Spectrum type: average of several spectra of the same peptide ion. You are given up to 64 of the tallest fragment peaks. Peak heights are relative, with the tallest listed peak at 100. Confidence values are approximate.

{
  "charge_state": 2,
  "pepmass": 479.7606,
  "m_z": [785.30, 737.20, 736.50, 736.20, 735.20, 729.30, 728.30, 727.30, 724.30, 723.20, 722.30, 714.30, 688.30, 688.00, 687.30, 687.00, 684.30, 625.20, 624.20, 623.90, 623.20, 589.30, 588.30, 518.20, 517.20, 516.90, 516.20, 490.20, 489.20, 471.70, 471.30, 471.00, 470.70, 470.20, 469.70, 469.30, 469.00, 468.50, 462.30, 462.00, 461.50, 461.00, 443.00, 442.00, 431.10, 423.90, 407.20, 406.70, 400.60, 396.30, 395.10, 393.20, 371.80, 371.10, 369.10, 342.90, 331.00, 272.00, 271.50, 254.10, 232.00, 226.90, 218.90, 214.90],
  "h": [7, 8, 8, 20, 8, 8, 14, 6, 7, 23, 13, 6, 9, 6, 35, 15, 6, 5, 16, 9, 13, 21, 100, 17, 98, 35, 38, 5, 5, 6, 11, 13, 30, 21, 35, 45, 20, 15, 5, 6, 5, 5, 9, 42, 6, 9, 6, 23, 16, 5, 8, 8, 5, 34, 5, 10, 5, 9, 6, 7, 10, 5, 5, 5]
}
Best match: ASLVAPMNR
P(correct): 98%
Other contenders: n/a
Modified residues: none | Matched intensity: 38% | Protein's organism: Escherichia coli | Stretches of unproven order: A1-S2, P6-R9
Ion assignments: 254.10: b3-H2O; 272.00: b3; 371.10: b4; 400.60: y7^2; 442.00: b5; 443.00: b5 M+1; 517.20: y4; 518.20: y4 M+1; 588.30: y5; 589.30: y5 M+1; 687.30: y6

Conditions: The sample was obtained from Escherichia coli. Fragment ions were generated by CID. The fragment scans are low resolution (about ±0.5 m/z).